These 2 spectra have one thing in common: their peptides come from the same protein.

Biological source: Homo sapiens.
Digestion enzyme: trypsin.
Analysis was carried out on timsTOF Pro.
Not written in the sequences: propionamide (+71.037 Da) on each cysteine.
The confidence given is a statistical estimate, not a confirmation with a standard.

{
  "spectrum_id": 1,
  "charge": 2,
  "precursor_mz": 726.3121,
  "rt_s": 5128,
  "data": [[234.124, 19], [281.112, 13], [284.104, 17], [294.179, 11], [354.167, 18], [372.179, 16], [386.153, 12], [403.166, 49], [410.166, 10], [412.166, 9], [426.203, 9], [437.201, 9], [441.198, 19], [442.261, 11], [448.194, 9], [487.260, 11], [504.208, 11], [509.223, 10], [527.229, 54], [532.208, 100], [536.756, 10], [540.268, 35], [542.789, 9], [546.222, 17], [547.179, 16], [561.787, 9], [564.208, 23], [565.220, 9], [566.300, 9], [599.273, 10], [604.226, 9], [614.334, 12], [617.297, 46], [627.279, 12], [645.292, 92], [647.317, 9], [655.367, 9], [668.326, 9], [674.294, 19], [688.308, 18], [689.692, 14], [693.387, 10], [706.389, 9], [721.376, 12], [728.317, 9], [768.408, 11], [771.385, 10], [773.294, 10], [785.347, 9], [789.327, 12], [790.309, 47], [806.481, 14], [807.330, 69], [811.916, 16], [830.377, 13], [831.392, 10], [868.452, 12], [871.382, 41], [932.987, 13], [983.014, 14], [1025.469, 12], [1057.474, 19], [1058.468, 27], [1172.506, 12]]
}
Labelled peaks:
m/z 281.112: y2+ +FD
m/z 807.330: y6+
m/z 403.166: b3+ +CVE
m/z 532.208: b4+ +E
m/z 645.292: b5+ +L
m/z 871.382: b7+ +PE
m/z 1057.474: b8+ +W
m/z 564.208: y4-NH3+
m/z 789.327: y6-H2O+
m/z 790.309: y6-NH3+
m/z 627.279: b5-H2O+
m/z 617.297: a5+
m/z 354.167: int. EEL-H2O
m/z 372.179: int. EEL
m/z 527.229: int. PEWN
m/z 674.294: int. PEWNF
Top candidate: CVEELPEWNFD
Confidence in the match: firm, 99%

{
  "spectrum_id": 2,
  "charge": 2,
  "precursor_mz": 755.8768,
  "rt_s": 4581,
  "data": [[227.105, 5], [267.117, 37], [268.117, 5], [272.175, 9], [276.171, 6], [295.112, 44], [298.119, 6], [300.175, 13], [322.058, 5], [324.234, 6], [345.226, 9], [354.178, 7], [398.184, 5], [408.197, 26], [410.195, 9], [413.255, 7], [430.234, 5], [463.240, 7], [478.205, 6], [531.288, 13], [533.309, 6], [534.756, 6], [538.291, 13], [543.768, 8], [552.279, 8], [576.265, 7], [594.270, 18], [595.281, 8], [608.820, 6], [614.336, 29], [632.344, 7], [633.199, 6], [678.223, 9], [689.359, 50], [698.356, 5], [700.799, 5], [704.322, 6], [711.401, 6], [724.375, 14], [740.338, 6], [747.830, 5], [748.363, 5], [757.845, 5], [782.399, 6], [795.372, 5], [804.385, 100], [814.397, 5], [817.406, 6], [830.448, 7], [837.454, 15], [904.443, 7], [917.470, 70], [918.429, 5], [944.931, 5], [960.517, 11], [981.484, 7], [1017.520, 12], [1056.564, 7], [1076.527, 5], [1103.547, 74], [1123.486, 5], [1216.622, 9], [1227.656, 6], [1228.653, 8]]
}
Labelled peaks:
m/z 345.226: y3+ +GLR
m/z 531.288: y5+ +GE
m/z 632.344: y6+ +T
m/z 689.359: y7+ +G
m/z 804.385: y8+ +D
m/z 917.470: y9+ +I
m/z 1103.547: y10+ +W
m/z 552.279: y10++
m/z 1216.622: y11+ +I
m/z 608.820: y11++
m/z 295.112: b2+ +MY
m/z 408.197: b3+ +I
m/z 594.270: b4+ +W
m/z 543.768: y10-NH3++
m/z 576.265: b4-H2O+
m/z 267.117: a2+
m/z 413.255: int. IWI
Top candidate: MYIWIDGTGEGLR
Confidence in the match: firm, 99%

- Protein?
  Glutamine synthetase (GLUL, P15104).

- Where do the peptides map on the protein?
  MYIWIDGTGEGLR (29-41), CVEELPEWNFD (53-63).

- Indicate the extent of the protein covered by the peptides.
  Out of 373 residues, 24; that is 6%.